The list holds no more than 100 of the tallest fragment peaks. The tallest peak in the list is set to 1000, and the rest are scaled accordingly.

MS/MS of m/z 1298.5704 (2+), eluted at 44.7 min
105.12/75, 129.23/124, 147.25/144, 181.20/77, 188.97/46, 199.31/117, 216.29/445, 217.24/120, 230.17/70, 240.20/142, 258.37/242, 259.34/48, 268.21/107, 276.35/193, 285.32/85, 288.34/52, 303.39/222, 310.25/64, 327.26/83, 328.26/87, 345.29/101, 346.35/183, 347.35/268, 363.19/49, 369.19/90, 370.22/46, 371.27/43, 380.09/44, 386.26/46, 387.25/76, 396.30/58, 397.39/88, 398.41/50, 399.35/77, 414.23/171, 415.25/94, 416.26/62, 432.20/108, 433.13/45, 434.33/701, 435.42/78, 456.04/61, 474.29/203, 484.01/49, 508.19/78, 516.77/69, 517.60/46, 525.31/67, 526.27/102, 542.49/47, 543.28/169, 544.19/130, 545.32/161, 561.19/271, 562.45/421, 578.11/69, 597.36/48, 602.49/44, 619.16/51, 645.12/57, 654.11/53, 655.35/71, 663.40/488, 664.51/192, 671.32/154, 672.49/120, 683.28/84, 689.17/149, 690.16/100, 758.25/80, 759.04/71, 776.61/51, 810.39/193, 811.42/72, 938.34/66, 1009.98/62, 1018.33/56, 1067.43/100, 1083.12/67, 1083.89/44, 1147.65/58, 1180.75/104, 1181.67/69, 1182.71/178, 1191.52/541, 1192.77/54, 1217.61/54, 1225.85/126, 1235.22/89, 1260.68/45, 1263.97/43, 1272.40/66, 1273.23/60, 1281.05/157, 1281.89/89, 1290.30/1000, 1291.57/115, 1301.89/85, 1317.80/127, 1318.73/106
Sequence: SQSEEQSEASSEHLEQFTQSAEK [0.99]
Mods: none | Molecular formula: C105H162N30O47 | Matched intensity: 52% | Cleavages seen: 16 of 22 | Source protein: Soluble lamin-associated protein of 75 kDa (Fam169a, Q5XG69) | Measured neutral mass: 2595.126 Da
Marked peaks:
129.23 y1-H2O
147.25 y1
199.31 b2-NH3
216.29 b2
258.37 y2-H2O
276.35 y2
285.32 b3-H2O
303.39 b3
347.35 y3
414.23 b4-H2O
432.20 b4
434.33 y4
435.42 y4 iso1
543.28 b5-H2O
545.32 y5-NH3
561.19 b5
562.45 y5
663.40 y6
664.51 y6 iso1
671.32 b6-H2O
689.17 b6
776.61 b7
810.39 y7
811.42 y7 iso1
1067.43 y9
1083.12 y19++
1147.65 y20++
1180.75 y10
1181.67 y10 iso1
1191.52 y21++
1225.85 b22++
1317.80 y11
1318.73 y11 iso1

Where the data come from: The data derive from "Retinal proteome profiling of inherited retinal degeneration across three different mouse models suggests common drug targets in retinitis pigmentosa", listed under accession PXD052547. The biological source of the sample is Mus musculus. Experimental condition: material: retina; genotype: RhoP23H/WT heterozygous; health: retinitis pigmentosa model (autosomal dominant). The protease used was trypsin. Fragment spectra were generated by HCD and measured on Orbitrap Fusion Lumos. Fragment tolerance: 0.5 m/z.